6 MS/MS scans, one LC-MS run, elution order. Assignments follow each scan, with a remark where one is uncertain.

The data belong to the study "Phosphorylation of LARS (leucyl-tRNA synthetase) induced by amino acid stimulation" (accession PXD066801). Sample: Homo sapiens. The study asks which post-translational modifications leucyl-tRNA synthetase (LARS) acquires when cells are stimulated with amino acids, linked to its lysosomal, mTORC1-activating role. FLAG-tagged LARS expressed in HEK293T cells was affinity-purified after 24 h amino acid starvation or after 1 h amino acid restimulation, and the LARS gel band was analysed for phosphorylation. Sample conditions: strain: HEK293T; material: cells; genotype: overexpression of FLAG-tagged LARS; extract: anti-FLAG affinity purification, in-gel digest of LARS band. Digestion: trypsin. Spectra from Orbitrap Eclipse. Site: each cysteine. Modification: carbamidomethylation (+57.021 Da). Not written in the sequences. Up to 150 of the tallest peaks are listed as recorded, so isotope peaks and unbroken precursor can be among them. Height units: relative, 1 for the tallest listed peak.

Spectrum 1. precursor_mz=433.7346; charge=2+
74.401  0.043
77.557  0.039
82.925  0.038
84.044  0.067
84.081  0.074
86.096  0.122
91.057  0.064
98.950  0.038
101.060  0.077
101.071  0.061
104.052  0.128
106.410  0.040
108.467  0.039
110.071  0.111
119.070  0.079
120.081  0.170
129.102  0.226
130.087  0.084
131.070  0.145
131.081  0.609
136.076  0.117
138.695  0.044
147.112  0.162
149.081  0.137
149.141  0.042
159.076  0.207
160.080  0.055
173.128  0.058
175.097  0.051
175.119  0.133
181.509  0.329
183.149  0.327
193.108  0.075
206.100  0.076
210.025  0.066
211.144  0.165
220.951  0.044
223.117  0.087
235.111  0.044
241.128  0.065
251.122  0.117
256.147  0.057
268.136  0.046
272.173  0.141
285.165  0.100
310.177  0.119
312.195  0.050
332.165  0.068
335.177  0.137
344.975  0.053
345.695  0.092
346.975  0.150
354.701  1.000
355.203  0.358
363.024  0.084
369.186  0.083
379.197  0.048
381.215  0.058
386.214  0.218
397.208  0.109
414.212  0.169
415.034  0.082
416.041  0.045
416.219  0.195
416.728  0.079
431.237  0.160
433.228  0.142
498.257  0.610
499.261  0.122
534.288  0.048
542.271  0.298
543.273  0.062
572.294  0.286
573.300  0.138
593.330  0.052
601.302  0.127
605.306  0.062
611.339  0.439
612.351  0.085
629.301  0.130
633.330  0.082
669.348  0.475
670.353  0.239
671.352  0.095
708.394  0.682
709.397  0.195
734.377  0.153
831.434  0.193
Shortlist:
1) SAPLTSYK (prob. 0.99)
Calculated monoisotopic mass: 865.4545 Da
Bond coverage: 6 of 7
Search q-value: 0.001
Order not shown by the fragments: S1-A2
Labelled peaks:
147.112 → y1
310.177 → y2
397.208 → y3
498.257 → y4
611.339 → y5
708.394 → y6
354.701 → y6 2+
159.076 → b2
129.102 → y1-H2O
130.087 → y1-NH3
379.197 → y3-H2O
593.330 → y5-H2O
345.695 → y6-H2O 2+
381.215 → y7-H2O 2+
131.081 → a2
84.081 → K-NH3 immonium
86.096 → L/I immonium
136.076 → Y immonium
160.080 → b2 13C
355.203 → y6 2+ 13C
499.261 → y4 13C
709.397 → y6 13C

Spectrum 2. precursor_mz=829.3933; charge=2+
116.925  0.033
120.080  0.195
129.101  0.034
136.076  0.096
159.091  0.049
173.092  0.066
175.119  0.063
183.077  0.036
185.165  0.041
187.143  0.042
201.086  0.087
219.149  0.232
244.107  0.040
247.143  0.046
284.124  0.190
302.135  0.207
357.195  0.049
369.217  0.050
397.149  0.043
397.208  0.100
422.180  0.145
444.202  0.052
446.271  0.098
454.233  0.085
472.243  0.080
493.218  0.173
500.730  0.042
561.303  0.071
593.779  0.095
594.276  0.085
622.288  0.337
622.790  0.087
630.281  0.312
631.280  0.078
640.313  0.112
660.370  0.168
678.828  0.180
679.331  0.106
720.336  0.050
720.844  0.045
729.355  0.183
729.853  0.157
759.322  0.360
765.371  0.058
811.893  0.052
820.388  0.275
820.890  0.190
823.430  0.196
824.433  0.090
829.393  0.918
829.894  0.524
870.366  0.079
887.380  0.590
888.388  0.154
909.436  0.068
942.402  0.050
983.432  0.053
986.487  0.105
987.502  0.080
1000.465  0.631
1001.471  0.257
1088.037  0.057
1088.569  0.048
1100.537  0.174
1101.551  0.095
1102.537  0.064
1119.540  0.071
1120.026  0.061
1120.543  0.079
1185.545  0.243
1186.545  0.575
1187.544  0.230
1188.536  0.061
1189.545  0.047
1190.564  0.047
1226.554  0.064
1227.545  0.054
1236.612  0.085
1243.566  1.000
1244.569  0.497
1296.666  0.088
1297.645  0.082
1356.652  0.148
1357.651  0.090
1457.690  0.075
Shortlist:
1) EATLGWLQEHACSR (prob. 0.99)
Calculated monoisotopic mass: 1656.7678 Da
Bond coverage: 11 of 13
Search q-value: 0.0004
Order not shown by the fragments: E1-A2, C12-S13
Labelled peaks:
175.119 → y1
422.180 → y3
493.218 → y4
630.281 → y5
759.322 → y6
887.380 → y7
444.202 → y7 2+
1000.465 → y8
500.730 → y8 2+
1186.545 → y9
593.779 → y9 2+
1243.566 → y10
622.288 → y10 2+
1356.652 → y11
678.828 → y11 2+
1457.690 → y12
729.355 → y12 2+
201.086 → b2
302.135 → b3
472.243 → b5
1236.612 → b11
870.366 → y7-NH3
983.432 → y8-NH3
1226.554 → y10-NH3
720.336 → y12-H2O 2+
183.077 → b2-H2O
284.124 → b3-H2O
397.208 → b4-H2O
454.233 → b5-H2O
640.313 → b6-H2O
173.092 → a2
820.388 → parent-H2O 2+
829.393 → parent 2+
244.107 → internal GW
357.195 → internal LGW
159.091 → W immonium
594.276 → y9 2+ 13C
622.790 → y10 2+ 13C
631.280 → y5 13C
679.331 → y11 2+ 13C
720.844 → y12-H2O 2+ 13C
729.853 → y12 2+ 13C
820.890 → parent-H2O 2+ 13C
829.894 → parent 2+ 13C
888.388 → y7 13C
1001.471 → y8 13C
1187.544 → y9 13C
1244.569 → y10 13C
1357.651 → y11 13C

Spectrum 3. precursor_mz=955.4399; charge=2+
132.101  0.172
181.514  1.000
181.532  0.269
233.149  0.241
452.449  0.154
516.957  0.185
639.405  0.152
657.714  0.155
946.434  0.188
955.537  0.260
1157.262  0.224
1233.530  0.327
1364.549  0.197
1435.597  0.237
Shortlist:
1) LKGENGMEDCVMALETL (prob. 0.90)
Calculated monoisotopic mass: 1908.8631 Da
Bond coverage: 5 of 16
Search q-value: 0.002
Order not shown by the fragments: L1-V11, L14-E15
Labelled peaks:
132.101 → y1
233.149 → y2
1233.530 → b11
1364.549 → b12
1435.597 → b13
946.434 → parent-H2O 2+

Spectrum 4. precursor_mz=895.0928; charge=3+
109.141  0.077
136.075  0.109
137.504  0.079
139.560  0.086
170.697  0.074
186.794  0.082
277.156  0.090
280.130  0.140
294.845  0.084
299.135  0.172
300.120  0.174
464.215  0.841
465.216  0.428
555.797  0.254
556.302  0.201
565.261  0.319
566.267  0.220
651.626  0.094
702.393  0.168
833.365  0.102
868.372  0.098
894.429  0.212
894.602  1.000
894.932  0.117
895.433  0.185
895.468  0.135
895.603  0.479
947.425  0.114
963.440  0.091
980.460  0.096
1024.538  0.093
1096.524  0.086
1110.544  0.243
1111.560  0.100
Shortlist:
1) TFMEITLEEDSIERFLYESSSR at M+1 (prob. 0.50)
Labelled peaks:
565.261 → y5
980.460 → y16 2+
136.075 → Y immonium
566.267 → y5 13C

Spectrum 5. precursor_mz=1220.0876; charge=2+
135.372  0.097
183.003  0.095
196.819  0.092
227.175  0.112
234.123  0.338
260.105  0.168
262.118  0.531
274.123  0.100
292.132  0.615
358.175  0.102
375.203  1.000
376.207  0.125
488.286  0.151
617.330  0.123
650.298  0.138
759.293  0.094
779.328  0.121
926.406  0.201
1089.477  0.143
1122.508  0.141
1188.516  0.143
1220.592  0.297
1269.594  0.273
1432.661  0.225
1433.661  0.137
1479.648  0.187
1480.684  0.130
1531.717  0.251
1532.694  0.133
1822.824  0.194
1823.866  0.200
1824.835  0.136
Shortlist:
1) NFLIEPFVPHSQAEEFYVCI (prob. 0.90)
Calculated monoisotopic mass: 2438.1617 Da
Bond coverage: 6 of 19
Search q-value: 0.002
Order not shown by the fragments: N1-F2, P6-V8, P9-V18, C19-I20
Labelled peaks:
292.132 → y2
1479.648 → y12
262.118 → b2
375.203 → b3
488.286 → b4
617.330 → b5
274.123 → y2-H2O
358.175 → b3-NH3
234.123 → a2
227.175 → internal LI
260.105 → internal VC
376.207 → b3 13C

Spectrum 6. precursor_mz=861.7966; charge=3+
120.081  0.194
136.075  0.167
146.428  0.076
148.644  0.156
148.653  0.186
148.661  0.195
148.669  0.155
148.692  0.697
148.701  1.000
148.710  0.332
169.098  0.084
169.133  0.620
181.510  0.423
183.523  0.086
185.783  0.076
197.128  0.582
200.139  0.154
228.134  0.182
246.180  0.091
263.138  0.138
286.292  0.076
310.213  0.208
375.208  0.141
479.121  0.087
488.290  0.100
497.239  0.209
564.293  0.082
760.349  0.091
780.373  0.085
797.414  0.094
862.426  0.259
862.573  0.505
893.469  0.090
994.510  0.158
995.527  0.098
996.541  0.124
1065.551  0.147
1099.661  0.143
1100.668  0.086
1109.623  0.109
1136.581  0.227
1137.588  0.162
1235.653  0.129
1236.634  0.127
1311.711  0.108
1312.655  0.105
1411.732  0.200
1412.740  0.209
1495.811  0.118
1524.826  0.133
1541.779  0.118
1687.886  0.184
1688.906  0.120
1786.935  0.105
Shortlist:
1) [+26.0157]-AVLMENIVYLTNSLELEHIEVK (prob. 0.35)
Labelled peaks:
246.180 → y2
996.541 → y8
1109.623 → y9
1411.732 → y12
1524.826 → y13
1687.886 → y14
1786.935 → y15
197.128 → b2
310.213 → b3
797.414 → b7
169.133 → a2
136.075 → Y immonium
1412.740 → y12 13C